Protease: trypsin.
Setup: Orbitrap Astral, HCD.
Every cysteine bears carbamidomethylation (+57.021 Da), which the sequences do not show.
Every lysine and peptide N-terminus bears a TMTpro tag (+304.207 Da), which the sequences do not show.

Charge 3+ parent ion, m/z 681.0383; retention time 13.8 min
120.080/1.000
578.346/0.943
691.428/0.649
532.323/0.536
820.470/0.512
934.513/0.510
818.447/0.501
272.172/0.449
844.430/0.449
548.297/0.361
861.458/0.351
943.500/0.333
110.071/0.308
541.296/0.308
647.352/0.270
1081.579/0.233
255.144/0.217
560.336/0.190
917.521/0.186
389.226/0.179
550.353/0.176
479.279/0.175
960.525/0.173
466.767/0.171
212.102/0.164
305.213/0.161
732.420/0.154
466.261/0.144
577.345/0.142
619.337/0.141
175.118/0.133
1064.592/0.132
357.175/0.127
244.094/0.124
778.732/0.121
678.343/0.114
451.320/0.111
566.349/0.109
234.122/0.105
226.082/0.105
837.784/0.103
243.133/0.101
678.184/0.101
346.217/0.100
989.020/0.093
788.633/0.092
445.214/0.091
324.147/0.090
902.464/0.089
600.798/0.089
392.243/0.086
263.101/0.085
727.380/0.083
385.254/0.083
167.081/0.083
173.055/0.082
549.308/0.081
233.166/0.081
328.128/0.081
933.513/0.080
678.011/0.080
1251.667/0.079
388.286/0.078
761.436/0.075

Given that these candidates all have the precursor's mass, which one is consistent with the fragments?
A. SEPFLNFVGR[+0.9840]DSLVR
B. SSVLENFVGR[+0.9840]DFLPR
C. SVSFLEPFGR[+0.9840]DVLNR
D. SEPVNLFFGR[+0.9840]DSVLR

Answer B: SSVLENFVGR[+0.9840]DFLPR. In terms of matched b and y ions, the counts are 2 for A, 14 for B, 4 for C and 2 for D.

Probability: 90%
Ions assigned:
175.12: y_1
272.17: y_2
385.25: y_3
532.32: y_4
647.35: y_5
861.46: y_7
960.53: y_8
392.24: b_1
479.28: b_2
578.35: b_3
691.43: b_4
820.47: b_5
934.51: b_6
1081.58: b_7
255.14: y_2-NH3
844.43: y_7-NH3
943.50: y_8-NH3
560.34: b_3-H2O
550.35: a_3
226.08: int(EN-H2O)
243.13: int(LE)
244.09: int(EN)
263.10: int(DF)
357.18: int(LEN)
120.08: imm F
305.21: tag ion